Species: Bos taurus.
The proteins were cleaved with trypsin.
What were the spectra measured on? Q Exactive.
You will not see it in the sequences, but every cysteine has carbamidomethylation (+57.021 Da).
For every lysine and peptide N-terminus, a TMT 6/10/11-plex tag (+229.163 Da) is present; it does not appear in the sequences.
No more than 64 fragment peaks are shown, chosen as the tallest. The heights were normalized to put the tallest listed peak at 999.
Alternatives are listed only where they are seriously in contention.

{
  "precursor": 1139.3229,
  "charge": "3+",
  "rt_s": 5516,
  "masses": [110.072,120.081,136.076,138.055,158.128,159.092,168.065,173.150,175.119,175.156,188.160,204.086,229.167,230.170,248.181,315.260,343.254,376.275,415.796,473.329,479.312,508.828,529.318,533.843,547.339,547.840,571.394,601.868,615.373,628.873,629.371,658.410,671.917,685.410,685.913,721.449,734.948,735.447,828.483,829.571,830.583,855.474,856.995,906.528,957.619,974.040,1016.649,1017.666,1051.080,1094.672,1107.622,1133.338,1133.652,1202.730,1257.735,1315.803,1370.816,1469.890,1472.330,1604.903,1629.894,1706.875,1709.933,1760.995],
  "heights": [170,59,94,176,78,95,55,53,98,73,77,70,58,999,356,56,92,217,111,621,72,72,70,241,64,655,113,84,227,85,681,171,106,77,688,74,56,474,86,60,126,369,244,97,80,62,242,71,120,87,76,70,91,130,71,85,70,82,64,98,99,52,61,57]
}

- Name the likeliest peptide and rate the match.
  #1 LKEGAHYLVWGVSSDLWGEKPK: 0.99

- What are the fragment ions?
  imm. H at 110.072, imm. Y at 136.076, imm. W at 159.092, cleaved tag at 230.170, a1 at 315.260, b1 at 343.254, y1 at 376.275, y3²⁺ at 415.796, y2 at 473.329, b5²⁺ at 479.312, y5²⁺ at 508.828, b6²⁺ at 547.840, y6²⁺ at 601.868, b7²⁺ at 629.371, y7²⁺ at 658.410, b8²⁺ at 685.913, b9²⁺ at 735.447, b10²⁺ at 828.483, y3 at 830.583, b11²⁺ at 856.995, b12²⁺ at 906.528, b5 at 957.619, y13²⁺ at 974.040, y5 at 1016.649, b15²⁺ at 1051.080, b6 at 1094.672, b16²⁺ at 1107.622, parent-NH3³⁺ at 1133.652, y6 at 1202.730, b7 at 1257.735, y7 at 1315.803, b8 at 1370.816, b9 at 1469.890, b20²⁺ at 1472.330, y10 at 1604.903, y12 at 1760.995

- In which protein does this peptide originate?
  Complement C3 (C3, Q2UVX4), residues 1594 to 1615.

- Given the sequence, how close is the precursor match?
  Computed m/z 1139.3231, giving -0.2 ppm error.

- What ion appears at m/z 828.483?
  The ion b10²⁺ accounts for m/z 828.483: the first 10 residues (LKEGAHYLVW), charge 2+.